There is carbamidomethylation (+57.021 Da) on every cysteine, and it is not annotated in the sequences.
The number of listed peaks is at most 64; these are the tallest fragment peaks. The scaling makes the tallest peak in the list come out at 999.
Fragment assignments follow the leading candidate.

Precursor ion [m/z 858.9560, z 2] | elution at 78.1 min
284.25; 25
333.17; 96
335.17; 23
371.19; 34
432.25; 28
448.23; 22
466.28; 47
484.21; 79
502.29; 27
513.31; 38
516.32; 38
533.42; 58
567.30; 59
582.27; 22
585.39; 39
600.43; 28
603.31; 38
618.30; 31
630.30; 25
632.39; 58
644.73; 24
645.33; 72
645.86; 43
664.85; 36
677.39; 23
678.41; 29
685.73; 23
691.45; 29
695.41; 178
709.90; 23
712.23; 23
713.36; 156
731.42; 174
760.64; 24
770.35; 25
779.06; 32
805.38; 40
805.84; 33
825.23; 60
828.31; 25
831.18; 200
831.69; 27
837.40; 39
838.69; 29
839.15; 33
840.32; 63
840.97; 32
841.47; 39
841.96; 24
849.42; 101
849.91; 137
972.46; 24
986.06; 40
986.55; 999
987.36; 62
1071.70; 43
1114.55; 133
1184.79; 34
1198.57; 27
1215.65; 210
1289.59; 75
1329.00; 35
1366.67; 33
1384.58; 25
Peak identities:
333.17	y3
432.25	y4
533.42	y5
986.55	y10
1114.55	y11
1215.65	y12
664.85	y13²⁺
502.29	b5
603.31	b6
731.42	b7
1071.70	b11
516.32	y5-NH3
1198.57	y12-NH3
284.25	b3-H2O
371.19	b4-H2O
484.21	b5-H2O
585.39	b6-H2O
713.36	b7-H2O
1366.67	b14-H2O
849.91	parent-H2O²⁺
987.36	y10 M+1
Proposed peptide: STLSITQPDGAITVSAR
Reliability: very high
Modifications: none
Monoisotopic mass: 1715.9054 Da
Mass error: -4.6 ppm
Matched intensity: 57%
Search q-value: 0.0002
Protein: Mercuric reductase (AB1Y20_007102, A0AB34J2A8)
Species: Prymnesium parvum
Observed mass: 1715.897 Da

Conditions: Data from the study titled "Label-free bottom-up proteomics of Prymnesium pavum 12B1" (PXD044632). Species of origin: Prymnesium parvum. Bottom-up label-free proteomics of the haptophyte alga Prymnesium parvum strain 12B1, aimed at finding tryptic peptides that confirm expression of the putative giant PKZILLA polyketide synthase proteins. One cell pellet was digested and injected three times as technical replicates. Sample conditions: strain: 12B1; material: lyophilized cell pellet; extract: tryptic peptides (urea/SDS lysate). The enzyme used for digestion was trypsin. Acquisition details: instrument Orbitrap Fusion, fragmentation CID. Fragment masses are of low resolution, good to about 0.5 m/z.